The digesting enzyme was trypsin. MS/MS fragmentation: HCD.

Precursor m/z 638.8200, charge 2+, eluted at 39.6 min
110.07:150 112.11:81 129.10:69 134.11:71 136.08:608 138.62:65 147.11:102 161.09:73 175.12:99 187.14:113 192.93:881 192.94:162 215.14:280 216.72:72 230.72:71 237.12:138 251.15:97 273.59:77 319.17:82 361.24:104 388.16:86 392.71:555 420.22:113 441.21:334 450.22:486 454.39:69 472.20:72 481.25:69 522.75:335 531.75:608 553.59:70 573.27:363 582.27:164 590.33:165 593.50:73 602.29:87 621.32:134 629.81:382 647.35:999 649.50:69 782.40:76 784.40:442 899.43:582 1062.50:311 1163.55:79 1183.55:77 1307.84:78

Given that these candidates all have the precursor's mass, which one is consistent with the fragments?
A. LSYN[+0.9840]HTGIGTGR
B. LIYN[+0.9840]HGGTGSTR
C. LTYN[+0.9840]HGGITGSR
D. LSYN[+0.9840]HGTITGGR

C: LTYN[+0.9840]HGGITGSR. Count the b and y ions that match: 3 for A, 4 for B, 14 for C and 3 for D.

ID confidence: 99%
Peaks accounted for: 647.35 is y7, 136.08 is imm Y, 531.75 is y10++, 899.43 is y9, 392.71 is y8++, 450.22 is y9++, 784.40 is y8, 629.81 is prec-H2O++, 573.27 is y11-H2O++, 522.75 is y10-H2O++, 441.21 is y9-H2O++, 1062.50 is y10, 215.14 is b2, 590.33 is y6, 582.27 is y11++, 110.07 is imm H, 187.14 is a2, 420.22 is y4, 175.12 is y1, 319.17 is y3, 1163.55 is y11